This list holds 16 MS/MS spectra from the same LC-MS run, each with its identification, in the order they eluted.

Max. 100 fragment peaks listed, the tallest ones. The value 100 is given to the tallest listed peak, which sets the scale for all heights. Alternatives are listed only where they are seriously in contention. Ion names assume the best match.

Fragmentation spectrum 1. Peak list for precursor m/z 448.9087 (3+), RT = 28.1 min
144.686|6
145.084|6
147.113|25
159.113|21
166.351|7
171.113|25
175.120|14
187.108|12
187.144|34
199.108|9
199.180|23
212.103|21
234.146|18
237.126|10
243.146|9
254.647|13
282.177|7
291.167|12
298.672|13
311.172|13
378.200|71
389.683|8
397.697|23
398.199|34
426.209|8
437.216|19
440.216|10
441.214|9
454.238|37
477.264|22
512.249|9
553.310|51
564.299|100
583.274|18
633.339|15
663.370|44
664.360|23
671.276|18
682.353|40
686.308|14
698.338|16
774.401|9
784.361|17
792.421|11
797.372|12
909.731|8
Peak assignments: y1 = 147.113, y2 = 234.146, y3 = 291.167, y4 = 378.200, y5 = 477.264, y6 = 564.299, y7 = 663.370, b3 = 243.146, b5 = 454.238, b6 = 553.310, b7 = 682.353, y8-H2O = 774.401, b5-NH3 = 437.216, VS-CO internal = 159.113, VS internal = 187.108, PN internal = 212.103, PNV internal = 311.172, PNVE internal = 440.216
Putative peptide: GGKPNVEVSVSGSK (confidence 99%)
Calculated mass: 1343.7045 Da
Protein: Endoplasmic reticulum chaperone BIP (RvY_10061-1, A0A1D1VBI0)
Location: 129-142

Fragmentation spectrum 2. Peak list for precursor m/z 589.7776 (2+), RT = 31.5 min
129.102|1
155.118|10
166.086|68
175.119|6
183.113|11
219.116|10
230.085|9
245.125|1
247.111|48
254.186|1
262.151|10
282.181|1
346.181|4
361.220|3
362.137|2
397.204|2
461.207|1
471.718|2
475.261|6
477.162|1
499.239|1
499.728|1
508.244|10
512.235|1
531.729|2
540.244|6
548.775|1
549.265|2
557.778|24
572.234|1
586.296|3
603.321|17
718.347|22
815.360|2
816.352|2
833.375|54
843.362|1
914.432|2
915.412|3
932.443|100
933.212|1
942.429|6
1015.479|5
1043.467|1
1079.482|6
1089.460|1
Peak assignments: y1 = 175.119, y2 = 262.151, y3 = 361.220, y4 = 475.261, y5 = 603.321, y6 = 718.347, y7 = 833.375, y8 = 932.443, y9 = 1079.482, y9++ = 540.244, b2 = 247.111, b3 = 346.181, b4 = 461.207, y2-NH3 = 245.125, y5-NH3 = 586.296, y7-H2O = 815.360, y7-NH3 = 816.352, y8-H2O = 914.432, y8-NH3 = 915.412, y9-CH4SO = 1015.479, y9-CH4SO++ = 508.244, y9-NH3++ = 531.729, b2-CH4SO = 183.113, b3-CH4SO = 282.181, b5-CH4SO = 512.235, a2 = 219.116, precursor-CH4SO++ = 557.778, M[+15.9949]VD internal = 362.137, M[+15.9949]VDD internal = 477.162
Putative peptide: VM[+15.9949]VDDQNVSR (confidence 99%)
Calculated mass: 1177.5397 Da
Protein: Polyadenylate-binding protein (RvY_14542-1, A0A1D1VTE2)
Location: 222-231

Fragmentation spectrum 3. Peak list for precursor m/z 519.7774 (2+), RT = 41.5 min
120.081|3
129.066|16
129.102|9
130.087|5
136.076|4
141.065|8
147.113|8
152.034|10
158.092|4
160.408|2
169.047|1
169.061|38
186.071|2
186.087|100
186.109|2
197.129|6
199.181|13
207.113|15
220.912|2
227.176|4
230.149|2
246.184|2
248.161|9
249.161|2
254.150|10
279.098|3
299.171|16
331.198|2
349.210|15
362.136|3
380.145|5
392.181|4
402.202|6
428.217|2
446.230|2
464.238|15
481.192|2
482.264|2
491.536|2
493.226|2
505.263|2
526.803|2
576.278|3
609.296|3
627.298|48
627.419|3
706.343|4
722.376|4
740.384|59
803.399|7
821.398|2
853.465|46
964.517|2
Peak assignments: y1 = 147.113, y2 = 248.161, y3 = 349.210, y4 = 464.238, y5 = 627.298, y6 = 740.384, y7 = 853.465, b2 = 186.087, b3 = 299.171, y1-H2O = 129.102, y1-NH3 = 130.087, y2-H2O = 230.149, y3-H2O = 331.198, y6-H2O = 722.376, y8-H2O++ = 482.264, b2-NH3 = 169.061, a2 = 158.092, II-CO internal = 199.181, II internal = 227.176, YD internal = 279.098, YDT-H2O internal = 362.136, YDT internal = 380.145, IYD internal = 392.181, YDTT internal = 481.192, IYDT internal = 493.226, IIYD internal = 505.263, imm(Y) = 136.076
Putative peptide: GQIIYDTTK (confidence 99%)
Calculated mass: 1037.5393 Da
Protein: GDP-L-fucose synthase (RvY_08862-1, A0A1D1V7B5)
Location: 273-281

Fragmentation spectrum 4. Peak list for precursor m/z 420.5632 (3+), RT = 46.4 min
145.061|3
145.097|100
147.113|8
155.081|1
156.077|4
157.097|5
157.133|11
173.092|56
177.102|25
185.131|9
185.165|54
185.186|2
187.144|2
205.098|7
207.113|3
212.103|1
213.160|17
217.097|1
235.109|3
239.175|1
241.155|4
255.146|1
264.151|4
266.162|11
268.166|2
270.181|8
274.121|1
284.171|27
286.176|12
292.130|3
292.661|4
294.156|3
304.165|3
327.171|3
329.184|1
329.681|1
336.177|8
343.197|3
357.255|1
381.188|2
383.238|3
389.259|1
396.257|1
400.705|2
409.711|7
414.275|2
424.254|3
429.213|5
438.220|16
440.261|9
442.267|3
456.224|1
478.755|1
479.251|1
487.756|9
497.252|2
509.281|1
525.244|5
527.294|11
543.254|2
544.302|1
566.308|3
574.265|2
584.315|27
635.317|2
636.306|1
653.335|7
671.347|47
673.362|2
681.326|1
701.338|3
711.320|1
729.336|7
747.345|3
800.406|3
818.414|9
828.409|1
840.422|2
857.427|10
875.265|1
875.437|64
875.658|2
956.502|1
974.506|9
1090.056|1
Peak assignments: y1 = 147.113, y2 = 284.171, y3 = 383.238, y4 = 440.261, y5 = 527.294, y5++ = 264.151, y6 = 584.315, y6++ = 292.661, y7 = 671.347, y7++ = 336.177, y8 = 818.414, y8++ = 409.711, y9 = 875.437, y9++ = 438.220, y10 = 974.506, y10++ = 487.756, y11++ = 544.302, b2 = 173.092, b3 = 286.176, b5 = 442.267, y2-H2O = 266.162, y5-H2O = 509.281, y5-H2O++ = 255.146, y6-H2O = 566.308, y7-H2O = 653.335, y7-H2O++ = 327.171, y8-H2O = 800.406, y8-H2O++ = 400.705, y9-H2O = 857.427, y9-H2O++ = 429.213, y10-H2O = 956.502, y10-H2O++ = 478.755, b2-H2O = 155.081, b3-H2O = 268.166, b5-H2O = 424.254, a2 = 145.097, SG internal = 145.061, VG internal = 157.097, GF-CO internal = 177.102, LV-CO internal = 185.165, GF internal = 205.098, FS-CO internal = 207.113, LV internal = 213.160, FS-H2O internal = 217.097, FS internal = 235.109, LVG internal = 270.181, GFS-H2O internal = 274.121, GFS internal = 292.130, GVH internal = 294.156, VGF internal = 304.165, SGVH internal = 381.188
Putative peptide: TALVGFSGSGVHK (confidence 99%)
Calculated mass: 1258.6670 Da
Protein: Vitellogenin domain-containing protein (RvY_01091-1, A0A1D1UL60)
Location: 3015-3027

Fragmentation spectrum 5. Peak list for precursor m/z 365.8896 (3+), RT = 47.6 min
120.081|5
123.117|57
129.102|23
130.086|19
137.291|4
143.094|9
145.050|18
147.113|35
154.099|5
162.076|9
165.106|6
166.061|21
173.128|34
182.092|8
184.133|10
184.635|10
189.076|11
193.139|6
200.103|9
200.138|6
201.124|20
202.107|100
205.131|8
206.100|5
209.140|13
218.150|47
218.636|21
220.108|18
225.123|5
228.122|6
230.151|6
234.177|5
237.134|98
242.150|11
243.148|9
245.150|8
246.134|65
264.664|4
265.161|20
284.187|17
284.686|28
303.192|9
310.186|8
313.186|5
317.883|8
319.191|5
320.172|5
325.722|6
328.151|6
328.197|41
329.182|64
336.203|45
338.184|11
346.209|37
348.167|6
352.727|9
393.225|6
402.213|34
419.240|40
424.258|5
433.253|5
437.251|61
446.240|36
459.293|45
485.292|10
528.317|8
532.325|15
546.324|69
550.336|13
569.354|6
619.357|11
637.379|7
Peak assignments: y1 = 147.113, y2 = 218.150, y3 = 346.209, y4 = 459.293, y4++ = 230.151, y5 = 546.324, b2 = 237.134, b3 = 336.203, b4 = 437.251, b5 = 550.336, b6++ = 319.191, y1-H2O = 129.102, y1-NH3 = 130.086, y2-H2O = 200.138, y2-NH3 = 201.124, y3-H2O = 328.197, y3-NH3 = 329.182, y5-H2O = 528.317, y5-H2O++ = 264.664, b4-H2O = 419.240, b5-H2O = 532.325, b6-H2O = 619.357, b6-H2O++ = 310.186, a2 = 209.140, QA internal = 200.103, LQ internal = 242.150, LQA internal = 313.186, HVT-H2O internal = 320.172, HVT internal = 338.184
Putative peptide: VHVTLSLQAK (confidence 99%)
Calculated mass: 1094.6448 Da
Protein: MATH domain-containing protein (RvY_11908-1, A0A1D1VK29)
Location: 125-134

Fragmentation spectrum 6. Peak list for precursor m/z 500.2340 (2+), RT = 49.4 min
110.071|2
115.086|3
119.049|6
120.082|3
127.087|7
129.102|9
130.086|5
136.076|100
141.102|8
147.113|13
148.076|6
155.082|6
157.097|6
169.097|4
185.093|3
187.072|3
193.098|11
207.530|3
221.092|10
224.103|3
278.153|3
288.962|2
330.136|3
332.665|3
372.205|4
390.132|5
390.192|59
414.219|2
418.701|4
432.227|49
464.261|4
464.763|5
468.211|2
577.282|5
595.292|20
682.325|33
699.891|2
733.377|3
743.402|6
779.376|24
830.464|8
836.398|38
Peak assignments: y1 = 147.113, y2 = 278.153, y4 = 432.227, y5 = 595.292, y6 = 682.325, y7 = 779.376, y7++ = 390.192, y8 = 836.398, y8++ = 418.701, b2 = 221.092, y1-H2O = 129.102, y1-NH3 = 130.086, y4-H2O = 414.219, a2 = 193.098, GP-CO internal = 127.087, GP internal = 155.082, PS-CO internal = 157.097, PS internal = 185.093, imm(Y) = 136.076
Putative peptide: YGPSYPGMK (confidence 99%)
Calculated mass: 998.4532 Da
Protein: Uncharacterized protein (RvY_14811-1, A0A1D1VWA5)
Location: 26-34

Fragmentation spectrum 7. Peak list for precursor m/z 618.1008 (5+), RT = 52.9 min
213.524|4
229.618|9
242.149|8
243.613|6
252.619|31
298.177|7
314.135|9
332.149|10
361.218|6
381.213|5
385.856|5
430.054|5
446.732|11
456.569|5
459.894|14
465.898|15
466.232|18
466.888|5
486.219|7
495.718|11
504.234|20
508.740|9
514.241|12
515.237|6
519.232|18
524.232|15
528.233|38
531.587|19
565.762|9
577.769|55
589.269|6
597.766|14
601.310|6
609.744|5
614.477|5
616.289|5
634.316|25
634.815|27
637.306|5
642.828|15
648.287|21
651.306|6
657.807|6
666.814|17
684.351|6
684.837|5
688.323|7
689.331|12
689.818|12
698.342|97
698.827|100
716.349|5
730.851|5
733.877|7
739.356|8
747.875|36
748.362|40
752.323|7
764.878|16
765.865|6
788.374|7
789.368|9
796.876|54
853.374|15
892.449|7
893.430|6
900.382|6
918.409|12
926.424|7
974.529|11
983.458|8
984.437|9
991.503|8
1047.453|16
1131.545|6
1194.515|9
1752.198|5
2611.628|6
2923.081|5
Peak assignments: y3 = 361.218, y5 = 637.306, y6 = 752.323, y7 = 853.374, y8++ = 495.718, y9 = 1047.453, y9++ = 524.232, y10 = 1194.515, y10++ = 597.766, y11++ = 648.287, y14++ = 796.876, y14+++ = 531.587, b3 = 332.149, b5 = 504.234, b5++ = 252.619, b7 = 688.323, b9 = 918.409, b10++ = 528.233, b11++ = 577.769, b12++ = 634.316, b13++ = 698.342, b13+++ = 465.898, b14++ = 747.875, y9-CH4SO = 983.458, y10-CH4SO++ = 565.762, y11-CH4SO++ = 616.289, y14-CH4SO++ = 764.878, y14-NH3++ = 788.374, b3-H2O = 314.135, b5-H2O = 486.219, b5-H2O++ = 243.613, b9-H2O = 900.382, b10-H2O++ = 519.232, b13-H2O++ = 689.331, b13-NH3++ = 689.818, b14-NH3++ = 739.356, IQ internal = 242.149, PVT internal = 298.177, PSETHV internal = 651.306, b13+++ isotope = 466.232, b12++ isotope = 634.815
Putative peptide: HGHATPSETHVIQVPVTTFGHTDM[+15.9949]ESVR (confidence 99%)
Calculated mass: 3085.4676 Da
Protein: CAHS15 (RvY_16825-1, A0A1D1W0X5)
Location: 296-323

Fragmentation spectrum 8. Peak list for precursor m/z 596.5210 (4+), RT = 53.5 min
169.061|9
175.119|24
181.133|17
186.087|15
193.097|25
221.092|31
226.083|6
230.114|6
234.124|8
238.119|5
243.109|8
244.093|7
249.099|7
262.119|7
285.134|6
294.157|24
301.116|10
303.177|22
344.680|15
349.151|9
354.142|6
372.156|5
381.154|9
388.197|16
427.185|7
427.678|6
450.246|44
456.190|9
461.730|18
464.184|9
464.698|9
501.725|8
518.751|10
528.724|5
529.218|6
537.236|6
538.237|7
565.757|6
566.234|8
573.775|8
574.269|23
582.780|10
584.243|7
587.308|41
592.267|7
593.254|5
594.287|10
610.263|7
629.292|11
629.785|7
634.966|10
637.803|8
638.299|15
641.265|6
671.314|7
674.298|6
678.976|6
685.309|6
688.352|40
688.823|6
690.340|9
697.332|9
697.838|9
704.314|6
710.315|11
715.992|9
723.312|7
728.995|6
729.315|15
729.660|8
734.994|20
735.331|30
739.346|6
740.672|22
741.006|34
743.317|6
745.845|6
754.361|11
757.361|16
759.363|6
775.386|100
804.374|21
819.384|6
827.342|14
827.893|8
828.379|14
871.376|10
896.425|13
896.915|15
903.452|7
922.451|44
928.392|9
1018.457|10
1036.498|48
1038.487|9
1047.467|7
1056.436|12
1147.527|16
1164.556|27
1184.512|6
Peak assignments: y1 = 175.119, y2 = 303.177, y3 = 450.246, y4 = 587.308, y4++ = 294.157, y5 = 688.352, y5++ = 344.680, y6 = 775.386, y6++ = 388.197, y7 = 922.451, y7++ = 461.730, y8 = 1036.498, y8++ = 518.751, y9 = 1164.556, y9++ = 582.780, y11++ = 697.332, y12++ = 754.361, y13++ = 827.893, y14++ = 896.425, y16+++ = 678.976, y18+++ = 740.672, b2 = 221.092, b3 = 349.151, b4 = 464.184, b10++ = 610.263, b11++ = 674.298, y9-NH3 = 1147.527, y9-H2O++ = 573.775, y9-NH3++ = 574.269, y10-H2O++ = 637.803, y10-NH3++ = 638.299, y11-NH3++ = 688.823, y12-NH3++ = 745.845, y13-NH3++ = 819.384, a2 = 193.097, precursor-NH3++++ = 592.267, GQ internal = 186.087, TQ internal = 230.114, FN-CO internal = 234.124, QN internal = 243.109, QD internal = 244.093, FN internal = 262.119, HF internal = 285.134, GQD internal = 301.116, DQH internal = 381.154, y11++ isotope = 697.838, y18+++ isotope = 741.006
Putative peptide: YGQDQHFNTQQNFSTHFQR (confidence 99%)
Calculated mass: 2382.0526 Da
Protein: Uncharacterized protein (RvY_01002-1, A0A1D1UES0)
Location: 350-368

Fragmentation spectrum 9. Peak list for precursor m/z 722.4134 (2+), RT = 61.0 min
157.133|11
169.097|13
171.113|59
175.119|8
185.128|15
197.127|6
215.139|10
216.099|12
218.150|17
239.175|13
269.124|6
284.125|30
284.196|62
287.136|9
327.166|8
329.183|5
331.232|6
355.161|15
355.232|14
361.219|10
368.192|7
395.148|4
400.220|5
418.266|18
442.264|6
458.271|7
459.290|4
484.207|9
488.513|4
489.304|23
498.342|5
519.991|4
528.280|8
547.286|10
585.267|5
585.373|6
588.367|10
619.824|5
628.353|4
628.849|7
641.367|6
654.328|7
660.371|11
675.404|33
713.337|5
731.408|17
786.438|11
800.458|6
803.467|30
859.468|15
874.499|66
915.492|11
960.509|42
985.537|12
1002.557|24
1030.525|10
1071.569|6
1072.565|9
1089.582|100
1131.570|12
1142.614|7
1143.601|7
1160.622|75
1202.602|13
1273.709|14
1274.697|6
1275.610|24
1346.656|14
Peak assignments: y2 = 218.150, y3 = 331.232, y4 = 418.266, y5 = 489.304, y6 = 588.367, y7 = 675.404, y8 = 803.467, y9 = 874.499, y10 = 1002.557, y11 = 1089.582, y12 = 1160.622, y13 = 1273.709, b2 = 171.113, b3 = 284.196, b4 = 355.232, b5 = 442.264, b7 = 641.367, y8-NH3 = 786.438, y10-NH3 = 985.537, y11-H2O = 1071.569, y11-NH3 = 1072.565, y12-H2O = 1142.614, y12-NH3 = 1143.601, y13-H2O++ = 628.353, y13-NH3++ = 628.849, IA-CO internal = 157.133, IA internal = 185.128, SQ internal = 216.099, ASQ-H2O internal = 269.124, ASQ internal = 287.136, IASQ internal = 400.220
Putative peptide: AVIASQAQSVASIAK (confidence 99%)
Calculated mass: 1442.8093 Da
Protein: Alanine--tRNA ligase (RvY_15107-1, A0A1D1W0P8)
Location: 448-462
Probable second peptide in the scan: EIATDDSQSPLIR, 2+, precursor 722.87. Ions: y1 = 175.119, y4 = 498.342, y5 = 585.373, y7 = 800.458, y8 = 915.492, y10 = 1131.570, y11 = 1202.602

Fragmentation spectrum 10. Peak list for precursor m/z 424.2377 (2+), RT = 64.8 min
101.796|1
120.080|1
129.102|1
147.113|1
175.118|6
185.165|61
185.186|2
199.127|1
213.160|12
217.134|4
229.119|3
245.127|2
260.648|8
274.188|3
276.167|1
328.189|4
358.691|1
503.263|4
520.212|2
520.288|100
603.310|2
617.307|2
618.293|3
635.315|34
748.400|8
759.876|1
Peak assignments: y1 = 175.118, y2 = 276.167, y4 = 520.288, y4++ = 260.648, y5 = 635.315, y6 = 748.400, b2 = 213.160, b3 = 328.189, y4-NH3 = 503.263, y5-H2O = 617.307, y5-NH3 = 618.293, a2 = 185.165, PF-CO internal = 217.134, ID internal = 229.119, PF internal = 245.127, imm(F) = 120.080
Putative peptide: VIDPFTR (confidence 99%)
Calculated mass: 846.4600 Da

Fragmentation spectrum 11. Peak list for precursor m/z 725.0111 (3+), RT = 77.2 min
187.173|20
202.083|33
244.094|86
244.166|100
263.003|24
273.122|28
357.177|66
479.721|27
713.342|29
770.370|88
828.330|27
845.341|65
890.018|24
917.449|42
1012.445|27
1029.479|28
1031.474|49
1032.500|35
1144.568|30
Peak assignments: y2 = 244.166, y7 = 713.342, y7++ = 357.177, y8 = 770.370, y9 = 917.449, y10 = 1031.474, y11 = 1144.568, b2 = 202.083, b3 = 273.122, b9 = 845.341, b11-NH3 = 1012.445
Putative peptide: NSAGESNANIALNFGGPAEDPK (confidence 90%)
Calculated mass: 2172.0083 Da
Protein: Titin (RvY_00244, A0A1D1UFR1)
Location: 306-327

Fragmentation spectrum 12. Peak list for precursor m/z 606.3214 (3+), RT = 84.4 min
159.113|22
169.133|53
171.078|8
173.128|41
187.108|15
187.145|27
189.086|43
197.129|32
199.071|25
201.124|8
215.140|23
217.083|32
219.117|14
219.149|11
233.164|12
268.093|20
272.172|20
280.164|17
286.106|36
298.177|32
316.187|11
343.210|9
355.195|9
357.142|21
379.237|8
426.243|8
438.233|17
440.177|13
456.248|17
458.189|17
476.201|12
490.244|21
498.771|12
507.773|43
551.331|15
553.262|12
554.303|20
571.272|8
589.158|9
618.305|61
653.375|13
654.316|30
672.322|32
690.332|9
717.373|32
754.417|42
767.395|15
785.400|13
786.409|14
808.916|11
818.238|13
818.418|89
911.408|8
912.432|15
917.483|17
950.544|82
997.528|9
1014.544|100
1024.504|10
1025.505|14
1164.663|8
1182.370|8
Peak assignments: y2 = 272.172, y3 = 343.210, y4 = 490.244, y5 = 618.305, y6 = 717.373, y7 = 818.418, y8 = 917.483, y9 = 1014.544, y9++ = 507.773, b2 = 217.083, b5 = 476.201, b7 = 690.332, y5-CH4SO = 554.303, y6-CH4SO = 653.375, y7-CH4SO = 754.417, y9-CH4SO = 950.544, y9-NH3 = 997.528, y9-H2O++ = 498.771, b2-H2O = 199.071, b3-H2O = 286.106, b4-H2O = 357.142, b5-H2O = 458.189, b6-H2O = 571.272, b7-H2O = 672.322, b8-H2O = 785.400, a2 = 189.086, PV-CO internal = 169.133, VT-CO internal = 173.128, TI-CO internal = 187.145, PV internal = 197.129, VT internal = 201.124, TI internal = 215.140, PVT-H2O internal = 280.164, PVT internal = 298.177, TIT internal = 316.187
Putative peptide: DTSATITIPVTVQM[+15.9949]APR (confidence 99%)
Calculated mass: 1815.9400 Da
Protein: TEP1-F (RvY_13322, A0A1D1VMF5)
Location: 549-565

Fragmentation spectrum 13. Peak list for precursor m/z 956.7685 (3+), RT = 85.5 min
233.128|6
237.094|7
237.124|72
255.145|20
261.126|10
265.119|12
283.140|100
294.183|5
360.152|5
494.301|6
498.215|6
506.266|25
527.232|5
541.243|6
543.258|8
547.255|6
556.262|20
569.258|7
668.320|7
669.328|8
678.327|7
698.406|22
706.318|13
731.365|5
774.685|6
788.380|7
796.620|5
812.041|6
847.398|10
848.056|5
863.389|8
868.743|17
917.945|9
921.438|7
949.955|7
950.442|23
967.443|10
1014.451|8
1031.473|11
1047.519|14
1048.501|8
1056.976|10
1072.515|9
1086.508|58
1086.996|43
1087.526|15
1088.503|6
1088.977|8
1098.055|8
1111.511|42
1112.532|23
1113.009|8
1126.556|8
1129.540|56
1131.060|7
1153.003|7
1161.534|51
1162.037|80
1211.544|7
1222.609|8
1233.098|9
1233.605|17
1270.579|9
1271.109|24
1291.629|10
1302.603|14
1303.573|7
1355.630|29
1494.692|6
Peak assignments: y4 = 506.266, y5 = 669.328, y8 = 1014.451, y9 = 1111.511, y9++ = 556.262, y11 = 1355.630, y11++ = 678.327, y15++ = 921.438, y16++ = 949.955, y17++ = 1031.473, y18++ = 1113.009, y19++ = 1161.534, y22++ = 1302.603, y22+++ = 868.743, b2 = 265.119, b5 = 547.255, y9-CH4SO = 1047.519, y16-CH4SO++ = 917.945, y19-CH4SO++ = 1129.540, y19-NH3++ = 1153.003, b17-H2O++ = 967.443, a2 = 237.124, PGQ internal = 283.140, PGQPY internal = 543.258, PGQPYY internal = 706.318, y19++ isotope = 1162.037
Putative peptide: TYPGQPYYGPM[+15.9949]NKPFPPTM[+15.9949]YPFDK (confidence 90%)
Calculated mass: 2867.2975 Da
Protein: Uncharacterized protein (RvY_14811-1, A0A1D1VWA5)
Location: 256-279

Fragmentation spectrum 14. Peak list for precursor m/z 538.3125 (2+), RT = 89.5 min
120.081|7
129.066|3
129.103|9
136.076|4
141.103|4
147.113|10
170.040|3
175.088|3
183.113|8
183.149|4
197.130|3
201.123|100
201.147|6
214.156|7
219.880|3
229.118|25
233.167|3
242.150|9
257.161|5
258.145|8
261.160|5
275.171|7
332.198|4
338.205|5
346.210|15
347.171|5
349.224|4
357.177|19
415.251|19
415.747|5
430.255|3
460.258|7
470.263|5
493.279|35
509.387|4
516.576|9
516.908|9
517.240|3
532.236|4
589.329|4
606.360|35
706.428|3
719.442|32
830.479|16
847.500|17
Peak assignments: y1 = 147.113, y2 = 275.171, y3 = 346.210, y4 = 493.279, y5 = 606.360, y6 = 719.442, y7 = 847.500, b2 = 229.118, b3 = 357.177, b4 = 470.263, y1-H2O = 129.103, y2-H2O = 257.161, y2-NH3 = 258.145, y5-NH3 = 589.329, y7-NH3 = 830.479, y7-NH3++ = 415.747, a2 = 201.123, LQ-CO internal = 214.156, IF-CO internal = 233.167, LQ internal = 242.150, IF internal = 261.160, IFA internal = 332.198, FAQ internal = 347.171, IFAQ internal = 460.258, imm(F) = 120.081
Putative peptide: DLQIIFAQK (confidence 99%)
Calculated mass: 1074.6073 Da
Protein: Vacuolar protein sorting-associated protein 13 (RvY_17060-1, A0A1D1W7X1)
Location: 735-743

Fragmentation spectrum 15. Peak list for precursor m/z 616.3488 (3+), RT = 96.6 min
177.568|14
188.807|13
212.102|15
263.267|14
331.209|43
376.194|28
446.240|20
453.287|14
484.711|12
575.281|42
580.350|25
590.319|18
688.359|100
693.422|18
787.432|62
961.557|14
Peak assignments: y3 = 331.209, y4 = 446.240, y5 = 575.281, y6 = 688.359, y7 = 787.432, b6 = 580.350, b7 = 693.422, b10 = 961.557, PN internal = 212.102
Putative peptide: IGPNVVIGPNVVIEDGVR (confidence 90%)
Calculated mass: 1846.0312 Da
Protein: mannose-1-phosphate guanylyltransferase (RvY_05189-1, A0A1D1UU68)
Location: 266-283

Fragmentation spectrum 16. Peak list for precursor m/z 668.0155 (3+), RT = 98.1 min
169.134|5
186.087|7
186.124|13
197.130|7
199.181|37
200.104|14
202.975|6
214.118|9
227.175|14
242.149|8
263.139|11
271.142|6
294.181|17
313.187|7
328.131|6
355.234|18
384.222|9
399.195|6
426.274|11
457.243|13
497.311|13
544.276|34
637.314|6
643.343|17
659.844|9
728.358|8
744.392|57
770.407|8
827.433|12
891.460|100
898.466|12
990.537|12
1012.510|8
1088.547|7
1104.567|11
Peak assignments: y2 = 294.181, y3 = 457.243, y4 = 544.276, y5 = 643.343, y6 = 744.392, y7 = 891.460, y8 = 990.537, y9 = 1104.567, b2 = 227.175, b3 = 355.234, b4 = 426.274, b5 = 497.311, b8 = 770.407, b9 = 827.433, b10 = 898.466, b11 = 1012.510, a2 = 199.181, AN internal = 186.087, NV-CO internal = 186.124, QA internal = 200.104, NV internal = 214.118, IQ internal = 242.149, QAA internal = 271.142, IQA internal = 313.187, IQAA internal = 384.222
Putative peptide: IIQAASEGGANVFTVSYFK (confidence 99%)
Calculated mass: 2001.0207 Da
Protein: Aspartate--tRNA ligase, cytoplasmic (RvY_00331-1, A0A1D1UCF3)
Location: 253-271

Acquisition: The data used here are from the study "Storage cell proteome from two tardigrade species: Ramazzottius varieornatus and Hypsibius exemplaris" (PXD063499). Species in the dataset: Ramazzottius varieornatus and Hypsibius exemplaris. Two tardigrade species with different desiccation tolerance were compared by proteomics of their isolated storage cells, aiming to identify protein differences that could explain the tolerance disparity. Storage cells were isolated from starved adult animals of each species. Sample details: material: storage cells; treatment: starved 48 h. Digest: trypsin. MS instrument: Orbitrap Exploris 480 | fragmentation: HCD.